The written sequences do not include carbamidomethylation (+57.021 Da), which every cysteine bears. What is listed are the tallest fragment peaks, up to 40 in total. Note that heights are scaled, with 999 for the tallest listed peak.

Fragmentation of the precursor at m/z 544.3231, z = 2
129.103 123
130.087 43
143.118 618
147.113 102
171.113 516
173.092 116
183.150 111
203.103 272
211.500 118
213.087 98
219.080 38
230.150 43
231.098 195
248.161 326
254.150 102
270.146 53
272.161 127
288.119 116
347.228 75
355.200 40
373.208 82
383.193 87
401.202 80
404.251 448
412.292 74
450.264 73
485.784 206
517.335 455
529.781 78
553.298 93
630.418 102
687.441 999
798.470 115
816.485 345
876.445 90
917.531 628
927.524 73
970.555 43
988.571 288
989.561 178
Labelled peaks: 147.113 -> y1, 248.161 -> y2, 347.228 -> y3, 404.251 -> y4, 517.335 -> y5, 630.418 -> y6, 687.441 -> y7, 816.485 -> y8, 917.531 -> y9, 988.571 -> y10, 171.113 -> b2, 272.161 -> b3, 401.202 -> b4, 129.103 -> y1-H2O, 130.087 -> y1-NH3, 230.150 -> y2-H2O, 798.470 -> y8-H2O, 450.264 -> y9-H2O²⁺, 970.555 -> y10-H2O, 485.784 -> y10-H2O²⁺, 254.150 -> b3-H2O, 383.193 -> b4-H2O, 553.298 -> b6-H2O, 143.118 -> a2, 373.208 -> a4, 173.092 -> AT internal, 203.103 -> TE-CO internal, 213.087 -> TE-H2O internal, 231.098 -> TE internal, 288.119 -> TEG internal
Peptide candidates:
1) VATEGILGVTK	very strong
Mods: none
Intensity explained: 89%
Bond coverage: 10 of 10
Protein match: Cyclic beta 1-2 glucan synthetase (BruAb1_0108, Q57FR0)
Protein positions: 2784-2794
Observed mass: 1086.632 Da

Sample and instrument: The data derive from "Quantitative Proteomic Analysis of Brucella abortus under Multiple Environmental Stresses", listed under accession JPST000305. Derived from Brucella abortus. Sample conditions: strain: 104-M; material: cells. The peptides result from digestion with trypsin. Run on Q Exactive.